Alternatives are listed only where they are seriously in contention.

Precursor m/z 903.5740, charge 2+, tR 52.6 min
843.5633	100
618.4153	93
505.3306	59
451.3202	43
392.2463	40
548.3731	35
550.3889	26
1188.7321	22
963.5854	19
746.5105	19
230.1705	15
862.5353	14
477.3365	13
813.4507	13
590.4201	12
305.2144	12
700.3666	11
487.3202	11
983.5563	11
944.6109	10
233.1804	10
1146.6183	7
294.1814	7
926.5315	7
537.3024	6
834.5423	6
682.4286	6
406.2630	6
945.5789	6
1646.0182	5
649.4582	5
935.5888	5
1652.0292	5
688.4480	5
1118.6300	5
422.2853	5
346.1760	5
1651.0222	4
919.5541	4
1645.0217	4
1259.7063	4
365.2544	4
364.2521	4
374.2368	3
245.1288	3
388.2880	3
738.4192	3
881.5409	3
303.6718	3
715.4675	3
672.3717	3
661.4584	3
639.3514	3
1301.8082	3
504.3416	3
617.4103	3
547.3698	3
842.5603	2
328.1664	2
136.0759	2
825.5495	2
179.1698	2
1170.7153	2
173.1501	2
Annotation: y1 = 451.3202, y2 = 550.3889, y3 = 649.4582, y4 = 746.5105, y5 = 843.5633, y5 2+ = 422.2853, y6 = 944.6109, y8 = 1188.7321, y9 = 1301.8082, b1 = 392.2463, b2 = 505.3306, b3 = 618.4153, b4 = 715.4675, b5 = 862.5353, b6 = 963.5854, y8-H2O = 1170.7153, b2-H2O = 487.3202, b6-H2O = 945.5789, a1 = 364.2521, a2 = 477.3365, a3 = 590.4201, a5 = 834.5423, a6 = 935.5888, internal-PF = 245.1288, internal-PPV = 294.1814, internal-PFT-H2O = 328.1664, internal-PFT = 346.1760, internal-PFTPPV = 639.3514, intact tag = 305.2144
Best candidate: [TMTpro]-SILPFTPPVVK[TMTpro]
Posterior probability: 99%
Next best: none close
Chemical formula: C75[13C]14H146N14[15N]4O20; Mass error: +1.3 ppm; Share of listed intensity explained: 73%; Backbone bonds with an ion: 10 of 10; Protein: Mothers against decapentaplegic homolog 2 (SMAD2, Q15796); Residues: 3-13; Precursor neutral mass: 1805.133 Da; Peptide ends: one end was not made by the enzyme; Order taken from the database: none

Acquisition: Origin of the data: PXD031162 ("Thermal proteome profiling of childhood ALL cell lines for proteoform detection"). The sample is from Homo sapiens. The sample: material: cells; health: childhood B cell precursor acute lymphoblastic leukemia; extract: soluble protein after heat treatment; fraction: 56. Digest: trypsin. MS instrument: Q Exactive HF | fragmentation: HCD.